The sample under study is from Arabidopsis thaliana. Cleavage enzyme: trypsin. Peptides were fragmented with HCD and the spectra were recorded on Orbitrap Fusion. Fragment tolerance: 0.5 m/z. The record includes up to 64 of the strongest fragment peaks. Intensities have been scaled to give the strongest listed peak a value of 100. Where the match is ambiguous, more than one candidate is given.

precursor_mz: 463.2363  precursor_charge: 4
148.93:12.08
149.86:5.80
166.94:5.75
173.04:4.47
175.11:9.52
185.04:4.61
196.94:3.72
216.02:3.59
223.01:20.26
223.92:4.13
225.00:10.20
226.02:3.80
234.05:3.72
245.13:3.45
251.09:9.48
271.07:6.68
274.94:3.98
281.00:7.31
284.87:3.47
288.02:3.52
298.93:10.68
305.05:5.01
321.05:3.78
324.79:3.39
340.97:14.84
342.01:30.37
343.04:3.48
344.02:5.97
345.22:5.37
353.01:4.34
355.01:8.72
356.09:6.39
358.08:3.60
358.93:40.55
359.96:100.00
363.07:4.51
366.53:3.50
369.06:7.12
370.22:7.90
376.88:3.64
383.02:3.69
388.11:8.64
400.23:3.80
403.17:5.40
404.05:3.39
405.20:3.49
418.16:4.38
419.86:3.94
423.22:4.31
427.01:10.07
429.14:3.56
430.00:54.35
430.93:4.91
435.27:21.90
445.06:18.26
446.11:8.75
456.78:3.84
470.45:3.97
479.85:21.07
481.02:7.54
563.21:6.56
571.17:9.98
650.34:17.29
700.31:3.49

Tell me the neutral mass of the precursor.
First m/z − 1.00728, then × 4: 1848.916 Da.

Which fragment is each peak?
{"175.11": "y(1)", "435.27": "y(3)", "650.34": "y(5)", "251.09": "b(2)", "388.11": "b(3)", "479.85": "b(9)(2+)", "430.00": "b(12)(3+)", "370.22": "b(3)-H2O"}

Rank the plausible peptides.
{"LHHPPSSSDEISQFLR": "very strong"}

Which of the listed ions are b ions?
b2, b3, b9 and b12.

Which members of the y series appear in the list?
y1, y3 and y5.